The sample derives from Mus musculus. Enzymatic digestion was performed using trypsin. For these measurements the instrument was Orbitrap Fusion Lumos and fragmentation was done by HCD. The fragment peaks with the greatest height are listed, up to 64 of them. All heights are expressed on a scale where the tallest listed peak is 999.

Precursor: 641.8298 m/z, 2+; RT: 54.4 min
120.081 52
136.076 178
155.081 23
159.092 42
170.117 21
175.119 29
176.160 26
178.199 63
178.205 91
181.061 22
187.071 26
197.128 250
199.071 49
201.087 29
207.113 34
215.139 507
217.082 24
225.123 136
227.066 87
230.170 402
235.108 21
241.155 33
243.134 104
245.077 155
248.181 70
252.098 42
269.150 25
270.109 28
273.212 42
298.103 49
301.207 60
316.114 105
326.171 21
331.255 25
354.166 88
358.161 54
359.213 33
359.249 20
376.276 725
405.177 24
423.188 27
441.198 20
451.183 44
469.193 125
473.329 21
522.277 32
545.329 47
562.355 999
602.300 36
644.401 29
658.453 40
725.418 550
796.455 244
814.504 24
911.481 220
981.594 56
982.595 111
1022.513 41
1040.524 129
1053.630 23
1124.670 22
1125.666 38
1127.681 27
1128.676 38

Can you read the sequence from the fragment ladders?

Precursor at m/z 641.8298 and 2+, hence neutral mass 1281.645 Da.

y ladder from the C-terminus, baseline water + proton = 19.018:
y1 376.276: +357.258 = K(+229.16)
y2 562.355: +186.079 = W
y3 725.418: +163.063 = Y
y4 796.455: +71.037 = A
y5 911.481: +115.026 = D
y6 1040.524: +129.043 = E
Last y ion to whole peptide (MH+): 242.13 = maybe E + L/I; order not shown

These steps get as far as <gap 242.13>EDAYWK(tmt), leaving the gaps open.

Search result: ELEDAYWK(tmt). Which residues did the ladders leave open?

242.13 Da is EL, whose residues add up to 242.127.
Its calculated mass is 1281.644 Da, and the precursor gives 1281.645.

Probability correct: 99%
Peak labels: 136.076 is imm Y | 159.092 is imm W | 187.071 is int DA | 207.113 is int AY-CO | 215.139 is a2+ | 217.082 is int ED-CO | 225.123 is b2-H2O+ | 227.066 is int ED-H2O | 230.170 is tag ion | 235.108 is int AY | 243.134 is b2+ | 245.077 is int ED | 298.103 is int EDA-H2O | 316.114 is int EDA | 354.166 is b3-H2O+ | 358.161 is int LED | 359.249 is y1-NH3+ | 376.276 is y1+ | 469.193 is b4-H2O+ | 545.329 is y2-NH3+ | 562.355 is y2+ | 725.418 is y3+ | 796.455 is y4+ | 911.481 is y5+ | 1022.513 is y6-H2O+ | 1040.524 is y6+